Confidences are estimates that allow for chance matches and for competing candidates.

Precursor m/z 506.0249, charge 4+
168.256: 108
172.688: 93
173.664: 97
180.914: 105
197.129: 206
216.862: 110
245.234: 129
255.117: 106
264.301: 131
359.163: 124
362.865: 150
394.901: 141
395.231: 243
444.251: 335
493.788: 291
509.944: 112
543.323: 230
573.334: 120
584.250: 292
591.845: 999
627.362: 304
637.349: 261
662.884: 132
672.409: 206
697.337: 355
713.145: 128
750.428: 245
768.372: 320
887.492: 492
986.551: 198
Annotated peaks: 637.349 -> y4, 750.428 -> y5, 887.492 -> y6, 444.251 -> y6++, 986.551 -> y7, 493.788 -> y7++, 543.323 -> y8++, 591.845 -> y9++, 394.901 -> y9+++, 627.362 -> y10++, 662.884 -> y11++, 584.250 -> b5, 697.337 -> b6, 768.372 -> b7, 197.129 -> int(PV)
Top hit: M(ox)GHIELAAPVVHIWYLR 99%
Modified residues: oxidation on M1; Chemical formula: C95H145N25O22S; Theoretical neutral mass: 2020.0717 Da; Share of listed intensity explained: 71%; Cleavages seen: 9 of 16; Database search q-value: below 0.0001; Precursor neutral mass: 2020.070 Da

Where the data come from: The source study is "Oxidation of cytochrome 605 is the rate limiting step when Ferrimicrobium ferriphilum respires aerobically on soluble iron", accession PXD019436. The analysed material came from Ferrimicrobium acidiphilum DSM 19497. Sample details: strain: DSM 19497; material: cells. The peptides result from digestion with trypsin. Instrument and fragmentation method: Orbitrap Fusion, HCD.